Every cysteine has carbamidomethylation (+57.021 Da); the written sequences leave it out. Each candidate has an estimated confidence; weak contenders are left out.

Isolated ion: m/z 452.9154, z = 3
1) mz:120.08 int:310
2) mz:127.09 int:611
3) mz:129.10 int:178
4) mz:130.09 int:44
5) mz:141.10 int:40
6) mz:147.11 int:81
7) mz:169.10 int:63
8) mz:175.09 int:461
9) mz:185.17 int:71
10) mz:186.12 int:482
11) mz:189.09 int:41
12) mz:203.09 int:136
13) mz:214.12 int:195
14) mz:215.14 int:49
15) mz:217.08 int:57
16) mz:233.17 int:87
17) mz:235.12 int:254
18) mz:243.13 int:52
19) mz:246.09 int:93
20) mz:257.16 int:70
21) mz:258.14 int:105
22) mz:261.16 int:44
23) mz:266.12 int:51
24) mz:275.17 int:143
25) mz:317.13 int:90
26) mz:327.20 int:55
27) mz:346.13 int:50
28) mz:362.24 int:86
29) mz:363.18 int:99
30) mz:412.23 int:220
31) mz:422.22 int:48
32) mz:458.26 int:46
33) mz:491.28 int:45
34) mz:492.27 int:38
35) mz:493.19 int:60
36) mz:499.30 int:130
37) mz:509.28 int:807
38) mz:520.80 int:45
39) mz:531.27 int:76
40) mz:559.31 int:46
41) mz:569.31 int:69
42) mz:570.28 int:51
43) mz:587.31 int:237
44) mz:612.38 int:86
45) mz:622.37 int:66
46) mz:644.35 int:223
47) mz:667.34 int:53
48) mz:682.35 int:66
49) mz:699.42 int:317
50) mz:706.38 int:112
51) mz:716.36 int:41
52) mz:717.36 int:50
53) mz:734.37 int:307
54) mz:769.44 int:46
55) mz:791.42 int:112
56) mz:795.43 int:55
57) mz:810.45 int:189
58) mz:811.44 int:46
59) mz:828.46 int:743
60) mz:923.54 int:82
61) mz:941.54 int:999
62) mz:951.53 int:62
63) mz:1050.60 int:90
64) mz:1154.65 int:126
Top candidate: AMNVIESLHSKK [99%]
Calculated monoisotopic mass: 1355.7231 Da; Error: +0.9 ppm; Cleavages seen: 8 of 11; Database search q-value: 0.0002; Neutral mass: 1355.724 Da
Annotated peaks:
147.11: y1+
362.24: y3+
499.30: y4+
699.42: y6+
828.46: y7+
941.54: y8+
520.80: y9++
1154.65: y10+
203.09: b2+
317.13: b3+
129.10: y1-H2O+
130.09: y1-NH3+
810.45: y7-H2O+
923.54: y8-H2O+
175.09: a2+
327.20: int(NVI)

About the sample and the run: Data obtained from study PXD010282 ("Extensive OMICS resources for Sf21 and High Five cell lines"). Species listed for the study: Spodoptera frugiperda and Trichoplusia ni. Conditions of this sample: strain: High Five; material: cells; extract: tryptic peptides, high pH reversed-phase prefractionated; method: MaxQuant Andromeda peak list, HCD FTMS. The protease here was trypsin. Note that fragments of known charge are reported as if singly charged.